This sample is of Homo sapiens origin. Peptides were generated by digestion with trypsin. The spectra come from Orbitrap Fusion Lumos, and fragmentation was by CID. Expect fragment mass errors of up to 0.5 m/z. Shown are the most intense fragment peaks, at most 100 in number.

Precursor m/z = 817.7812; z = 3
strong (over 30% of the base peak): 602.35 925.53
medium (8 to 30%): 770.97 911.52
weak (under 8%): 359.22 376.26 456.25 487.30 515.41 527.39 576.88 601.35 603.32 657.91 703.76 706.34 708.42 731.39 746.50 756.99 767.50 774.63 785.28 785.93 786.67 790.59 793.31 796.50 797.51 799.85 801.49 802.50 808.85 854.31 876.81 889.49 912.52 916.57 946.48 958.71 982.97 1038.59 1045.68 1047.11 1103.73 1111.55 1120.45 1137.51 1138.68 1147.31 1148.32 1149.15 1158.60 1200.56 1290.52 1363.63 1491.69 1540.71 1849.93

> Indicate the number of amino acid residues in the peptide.
It contains 17 residues.

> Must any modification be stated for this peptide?
Yes, it is modified: a TMT 6/10/11-plex tag on the N-terminus and a TMT 6/10/11-plex tag on K17.

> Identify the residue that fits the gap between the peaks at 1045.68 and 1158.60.
Delta = 112.92; match: leucine or isoleucine (L/I) (residue mass 113.08).

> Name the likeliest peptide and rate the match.
[TMT6plex]-EQPFSQVLRPEPPDPEK[TMT6plex] (confidence 0.99)

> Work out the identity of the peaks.
376.26: y(1)+ | 456.25: y(6)++ | 602.35: y(3)+ | 603.32: y(3)+ 13C | 657.91: b(9)++ | 731.39: b(4)+ | 770.97: b(11)++ | 796.50: y(5)-H2O+ | 911.52: y(6)+ | 912.52: y(6)+ 13C | 925.53: b(14)++ | 946.48: b(6)+ | 982.97: y(15)++ | 1045.68: b(7)+ | 1047.11: y(16)++ | 1137.51: y(8)+ | 1138.68: y(8)+ 13C | 1158.60: b(8)+ | 1849.93: b(14)+

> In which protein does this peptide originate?
Protein FAM53C (FAM53C, Q9NYF3), residues 89 to 105.

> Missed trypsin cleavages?
It has none.

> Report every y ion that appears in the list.
y1, y3, y6, y8, y15 and y16.